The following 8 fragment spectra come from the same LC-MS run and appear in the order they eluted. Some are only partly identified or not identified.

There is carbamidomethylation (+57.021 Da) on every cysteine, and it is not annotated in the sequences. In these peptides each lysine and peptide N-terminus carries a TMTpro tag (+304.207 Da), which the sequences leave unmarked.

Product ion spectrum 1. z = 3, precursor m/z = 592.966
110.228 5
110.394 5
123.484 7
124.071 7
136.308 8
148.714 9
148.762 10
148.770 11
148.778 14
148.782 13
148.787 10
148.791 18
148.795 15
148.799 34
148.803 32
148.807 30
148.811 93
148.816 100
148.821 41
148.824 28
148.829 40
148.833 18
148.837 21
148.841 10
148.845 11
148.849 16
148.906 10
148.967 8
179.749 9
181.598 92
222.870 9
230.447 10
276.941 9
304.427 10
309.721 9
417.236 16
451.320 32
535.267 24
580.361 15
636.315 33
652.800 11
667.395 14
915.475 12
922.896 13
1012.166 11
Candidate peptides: {"DDTPLS[Phospho]PSEK": "secure, 98%"}
Molecular formula: C61[13C]14H124N13[15N]4O29P | Calculated mass: 1775.8840 Da | Cleavages seen: 5 of 9 | Protein's organism: Mus musculus
Fragment ions: 417.24 (y5-98^2+), 451.32 (y1), 535.27 (b2), 580.36 (y2), 636.32 (b3), 667.40 (y3), 915.48 (b6-98)

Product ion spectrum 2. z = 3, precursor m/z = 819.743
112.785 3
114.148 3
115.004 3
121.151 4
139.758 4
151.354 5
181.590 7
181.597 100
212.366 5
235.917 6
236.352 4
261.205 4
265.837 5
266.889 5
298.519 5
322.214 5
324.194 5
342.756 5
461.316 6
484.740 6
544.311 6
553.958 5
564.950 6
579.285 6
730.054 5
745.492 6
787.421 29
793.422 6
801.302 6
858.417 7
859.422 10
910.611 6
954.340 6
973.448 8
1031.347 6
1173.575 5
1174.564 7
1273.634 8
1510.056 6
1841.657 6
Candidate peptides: {"RIS[Phospho]QTSQVSIDAAHGYSPR": "favoured, 80%", "RISQTS[Phospho]QVSIDAAHGYSPR": "outside chance, 5%"}
Same sequence; the site is what is uncertain.
Protein's organism: Mus musculus
Fragment ions (top candidate): 322.21 (b3-98^2+), 461.32 (b1), 544.31 (b7-98^2+), 579.29 (y5), 858.42 (y8), 973.45 (y9), 1173.58 (y11)

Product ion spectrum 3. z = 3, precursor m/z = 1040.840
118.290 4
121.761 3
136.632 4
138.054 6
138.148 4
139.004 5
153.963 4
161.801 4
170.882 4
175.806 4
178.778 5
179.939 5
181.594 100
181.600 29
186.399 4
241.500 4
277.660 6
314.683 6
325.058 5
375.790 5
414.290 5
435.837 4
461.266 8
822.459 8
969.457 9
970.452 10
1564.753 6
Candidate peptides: {"SS[Phospho]PEIAPSDVTDESEAVTVAGNEK": "uncertain, 50%", "S[Phospho]SPEIAPSDVTDESEAVTVAGNEK": "outside chance, 10%"}
Same sequence; the site is what is uncertain.
Fragment ions (top candidate): 461.27 (y6^2+), 822.46 (y5), 969.46 (b6), 970.45 (b6 13C)

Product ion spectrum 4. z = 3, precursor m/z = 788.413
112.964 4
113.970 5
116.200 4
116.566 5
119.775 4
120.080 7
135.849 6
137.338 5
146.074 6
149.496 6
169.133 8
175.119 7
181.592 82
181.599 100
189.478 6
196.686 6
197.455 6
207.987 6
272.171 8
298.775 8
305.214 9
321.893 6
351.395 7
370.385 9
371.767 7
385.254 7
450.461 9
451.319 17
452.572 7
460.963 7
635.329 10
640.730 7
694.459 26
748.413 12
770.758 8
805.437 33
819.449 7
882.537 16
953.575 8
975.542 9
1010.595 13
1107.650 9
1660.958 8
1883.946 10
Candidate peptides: {"DGTGLGLGGGS[Phospho]PGASTPVLLPR": "secure, 99%"}
Molecular formula: C93[13C]7H169N26[15N]2O35P | Calculated mass: 2362.2218 Da | Cleavages seen: 12 of 21 | Protein's organism: Mus musculus
Fragment ions: 175.12 (y1), 272.17 (y2), 305.21 (whole tag), 385.25 (y3), 635.33 (b4), 694.46 (y6), 748.41 (b5), 805.44 (b6), 882.54 (y8), 953.58 (y9), 975.54 (b8), 1010.60 (y10), 1107.65 (y11)

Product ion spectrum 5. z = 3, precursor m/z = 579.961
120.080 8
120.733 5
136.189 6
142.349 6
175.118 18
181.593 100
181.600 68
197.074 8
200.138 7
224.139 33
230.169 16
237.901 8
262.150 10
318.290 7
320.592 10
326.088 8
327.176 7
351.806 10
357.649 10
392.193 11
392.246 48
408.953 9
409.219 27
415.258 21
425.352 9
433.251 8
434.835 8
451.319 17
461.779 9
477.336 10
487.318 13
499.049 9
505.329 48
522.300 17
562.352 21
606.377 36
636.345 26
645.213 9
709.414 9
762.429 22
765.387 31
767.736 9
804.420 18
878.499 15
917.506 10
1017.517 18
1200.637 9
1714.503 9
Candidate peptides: {"SLTSS[Phospho]LENIFSR": "uncertain, 50%", "SLTS[Phospho]SLENIFSR": "uncertain, 45%"}
Same sequence; the site is what is uncertain.
Protein's organism: Mus musculus
Fragment ions (top candidate): 120.08 (immonium F), 175.12 (y1), 262.15 (y2), 392.19 (y3-17), 392.25 (b1), 409.22 (y3), 477.34 (a2), 487.32 (b2-18), 505.33 (b2), 522.30 (y4), 606.38 (b3), 636.35 (y5), 762.43 (b5-98), 765.39 (y6)

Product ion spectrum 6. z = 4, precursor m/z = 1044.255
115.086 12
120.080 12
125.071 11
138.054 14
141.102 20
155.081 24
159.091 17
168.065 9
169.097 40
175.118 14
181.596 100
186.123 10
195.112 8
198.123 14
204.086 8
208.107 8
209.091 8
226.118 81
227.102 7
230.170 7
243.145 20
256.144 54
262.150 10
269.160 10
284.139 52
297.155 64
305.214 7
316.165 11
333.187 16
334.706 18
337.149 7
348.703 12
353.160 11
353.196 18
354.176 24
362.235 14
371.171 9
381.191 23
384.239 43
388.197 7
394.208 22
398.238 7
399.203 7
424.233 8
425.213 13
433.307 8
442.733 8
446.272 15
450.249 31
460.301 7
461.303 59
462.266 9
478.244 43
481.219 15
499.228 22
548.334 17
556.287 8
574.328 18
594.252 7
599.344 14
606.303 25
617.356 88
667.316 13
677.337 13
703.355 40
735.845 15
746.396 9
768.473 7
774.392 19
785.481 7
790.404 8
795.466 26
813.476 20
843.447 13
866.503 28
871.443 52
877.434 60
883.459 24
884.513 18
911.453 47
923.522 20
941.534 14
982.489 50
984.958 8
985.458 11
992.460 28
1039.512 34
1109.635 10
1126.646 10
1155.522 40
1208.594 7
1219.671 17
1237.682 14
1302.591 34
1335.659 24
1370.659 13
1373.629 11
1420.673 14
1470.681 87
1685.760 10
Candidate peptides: {"GVSS[Phospho]PVAGPAQPPPWPQPAPWSQPAFYDSSEQIASR": "secure, 98%"}
Molecular formula: C181[13C]7H275N46[15N]2O58P | Calculated mass: 4172.9958 Da | Cleavages seen: 21 of 35 | Protein's organism: Mus musculus
Fragment ions: 120.08 (immonium F), 159.09 (immonium W), 175.12 (y1), 226.12 (internal AGP), 262.15 (y2), 297.16 (internal PAQ), 305.21 (whole tag), 316.17 (internal PAF), 333.19 (y3), 353.16 (internal PWS-18), 354.18 (internal GPAQ), 362.24 (b1), 371.17 (internal PWS), 381.19 (internal PPW), 394.21 (internal PAQP), 433.31 (a2), 446.27 (y4), 461.30 (b2), 478.24 (internal PPPW), 499.23 (internal PWSQ), 548.33 (b3), 574.33 (y5), 594.25 (internal PAFYD), 606.30 (internal PPWPQ), 617.36 (b4-98), 667.32 (internal PAPWSQ), 677.34 (internal PWPQPA), 703.36 (internal PPPWPQ), 735.85 (y13^2+), 790.40 (y7), 813.48 (b6-98), 877.43 (y8), 883.46 (a6), 884.51 (b7-98), 911.45 (b6), 941.53 (b8-98), 982.49 (b7), 984.96 (y17^2+), 985.46 (y17^2+ 13C), 992.46 (y9), 1039.51 (b8), 1155.52 (y10), 1237.68 (b11-98), 1302.59 (y11), 1335.66 (b11), 1373.63 (y12), 1470.68 (y13), 1685.76 (y15)

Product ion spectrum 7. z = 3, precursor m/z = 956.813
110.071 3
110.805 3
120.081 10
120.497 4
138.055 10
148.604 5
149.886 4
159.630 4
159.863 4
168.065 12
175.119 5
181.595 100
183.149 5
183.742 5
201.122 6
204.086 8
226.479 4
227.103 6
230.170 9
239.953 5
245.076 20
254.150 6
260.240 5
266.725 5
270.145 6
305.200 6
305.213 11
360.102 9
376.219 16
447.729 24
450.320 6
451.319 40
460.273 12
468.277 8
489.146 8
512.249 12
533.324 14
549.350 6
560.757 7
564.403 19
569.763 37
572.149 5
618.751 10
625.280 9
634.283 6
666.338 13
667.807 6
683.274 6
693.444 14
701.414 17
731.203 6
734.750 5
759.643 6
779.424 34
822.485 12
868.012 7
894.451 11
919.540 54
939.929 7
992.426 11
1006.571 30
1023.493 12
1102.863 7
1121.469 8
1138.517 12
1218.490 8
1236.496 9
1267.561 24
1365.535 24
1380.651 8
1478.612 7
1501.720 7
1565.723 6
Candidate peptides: {"YES[Phospho]IDEDELLASLSPEELK": "secure, 99%"}
Molecular formula: C111[13C]14H201N22[15N]4O47P | Calculated mass: 2867.4226 Da | Cleavages seen: 12 of 18 | Protein's organism: Mus musculus
Fragment ions: 201.12 (internal SL), 227.10 (internal PE), 245.08 (internal DE), 305.21 (whole tag), 360.10 (internal DED), 451.32 (y1), 460.27 (y5^2+), 468.28 (b1), 489.15 (internal DEDE), 564.40 (y2), 666.34 (b3-98), 693.44 (y3), 779.42 (b4-98), 822.49 (y4), 894.45 (b5-98), 919.54 (y5), 992.43 (b5), 1006.57 (y6), 1023.49 (b6-98), 1121.47 (b6), 1138.52 (b7-98), 1218.49 (b7-18), 1236.50 (b7), 1267.56 (b8-98), 1365.54 (b8), 1380.65 (b9-98), 1478.61 (b9)

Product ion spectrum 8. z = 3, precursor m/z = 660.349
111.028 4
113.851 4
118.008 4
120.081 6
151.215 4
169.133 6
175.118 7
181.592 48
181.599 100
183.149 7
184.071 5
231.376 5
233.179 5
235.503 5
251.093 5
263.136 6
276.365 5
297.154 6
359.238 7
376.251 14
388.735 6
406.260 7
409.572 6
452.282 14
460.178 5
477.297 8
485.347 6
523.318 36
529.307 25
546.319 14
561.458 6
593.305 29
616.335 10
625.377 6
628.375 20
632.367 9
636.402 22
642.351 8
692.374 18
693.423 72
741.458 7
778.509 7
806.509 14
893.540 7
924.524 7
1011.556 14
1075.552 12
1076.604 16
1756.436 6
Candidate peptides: {"FALGLSGGS[Phospho]LVSM[Oxidation]LAR": "probable, 95%"}
Molecular formula: C78[13C]7H145N20[15N]2O27PS | Calculated mass: 1978.0283 Da | Cleavages seen: 10 of 15
Fragment ions: 120.08 (immonium F), 175.12 (y1), 297.15 (y5^2+), 359.24 (y3), 452.28 (b1), 523.32 (b2), 529.31 (y5-64), 593.31 (y5), 628.38 (y6-64), 636.40 (b3), 692.37 (y6), 693.42 (b4), 741.46 (y7-64), 778.51 (a5), 806.51 (b5), 893.54 (b6), 1075.55 (y11-98), 1076.60 (b9-98)

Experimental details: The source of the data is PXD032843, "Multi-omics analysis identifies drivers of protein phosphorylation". Sampled organism(s): Mus musculus. Recorded for this sample: strain: Collaborative Cross strains (mixed in multiplex); material: heart; treatment: fasted 6 hours; extract: Fe-NTA phosphopeptide enrichment; multiplexed samples: male and female mice of 58 Collaborative Cross strains plus pooled reference. Digestion was done with trypsin. Method used for fragmentation: HCD.